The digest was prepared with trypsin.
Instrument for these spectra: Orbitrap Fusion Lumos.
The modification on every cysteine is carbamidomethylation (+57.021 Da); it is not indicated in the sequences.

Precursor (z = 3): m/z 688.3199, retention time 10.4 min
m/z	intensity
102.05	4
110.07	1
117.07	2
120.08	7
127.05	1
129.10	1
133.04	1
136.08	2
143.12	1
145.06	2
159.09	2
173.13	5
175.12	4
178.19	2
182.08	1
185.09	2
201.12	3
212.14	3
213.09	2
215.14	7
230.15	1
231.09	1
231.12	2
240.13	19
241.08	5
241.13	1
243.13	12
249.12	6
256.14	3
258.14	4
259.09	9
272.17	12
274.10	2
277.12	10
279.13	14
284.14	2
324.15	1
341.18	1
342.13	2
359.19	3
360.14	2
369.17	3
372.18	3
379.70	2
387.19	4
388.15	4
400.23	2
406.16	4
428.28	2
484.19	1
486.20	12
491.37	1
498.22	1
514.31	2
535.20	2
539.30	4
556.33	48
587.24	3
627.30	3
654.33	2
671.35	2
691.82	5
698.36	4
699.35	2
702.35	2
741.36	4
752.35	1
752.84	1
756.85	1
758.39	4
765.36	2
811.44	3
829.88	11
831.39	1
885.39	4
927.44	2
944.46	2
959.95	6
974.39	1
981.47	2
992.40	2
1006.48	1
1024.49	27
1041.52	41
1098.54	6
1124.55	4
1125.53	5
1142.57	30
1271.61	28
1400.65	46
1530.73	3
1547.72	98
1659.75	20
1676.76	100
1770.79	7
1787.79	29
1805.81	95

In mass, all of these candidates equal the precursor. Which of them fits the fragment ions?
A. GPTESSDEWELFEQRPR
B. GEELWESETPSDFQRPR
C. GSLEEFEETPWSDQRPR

C fits best.

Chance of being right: 99%
Peaks accounted for:
* 102.05 = Imm-E
* 117.07 = a2+
* 120.08 = Imm-F
* 127.05 = b2-H2O+
* 145.06 = b2+
* 159.09 = Imm-W
* 173.13 = SL-CO internal
* 175.12 = y1+
* 201.12 = SL internal
* 215.14 = LE-CO internal
* 230.15 = a3+
* 240.13 = b3-H2O+
* 241.08 = EE-H2O internal
* 241.13 = b3-H2O+ M+1
* 243.13 = LE internal
* 249.12 = EF-CO internal
* 256.14 = PW-CO internal
* 258.14 = b3+
* 259.09 = EE internal
* 272.17 = y2+
* 277.12 = EF internal
* 284.14 = PW internal
* 359.19 = a4+
* 369.17 = b4-H2O+
* 372.18 = LEE internal
* 379.70 = y6++
* 387.19 = b4+
* 388.15 = EEF-H2O internal
* 406.16 = EEF internal
* 428.28 = y3+
* 486.20 = PWSD internal
* 498.22 = b5-H2O+
* 535.20 = EEFE internal
* 539.30 = y4-NH3+
* 556.33 = y4+
* 627.30 = y10-H2O++
* 654.33 = y5-NH3+
* 671.35 = y5+
* 691.82 = y11-H2O++
* 741.36 = y6-NH3+
* 758.39 = y6+
* 765.36 = y12-H2O++
* 829.88 = y13-H2O++
* 927.44 = y7-NH3+
* 944.46 = y7+
* 959.95 = y15++
* 1024.49 = y8-NH3+
* 1041.52 = y8+
* 1124.55 = y9-H2O+
* 1125.53 = y9-NH3+
* 1142.57 = y9+
* 1271.61 = y10+
* 1400.65 = y11+
* 1547.72 = y12+
* 1659.75 = y13-NH3+
* 1676.76 = y13+
* 1787.79 = y14-H2O+
* 1805.81 = y14+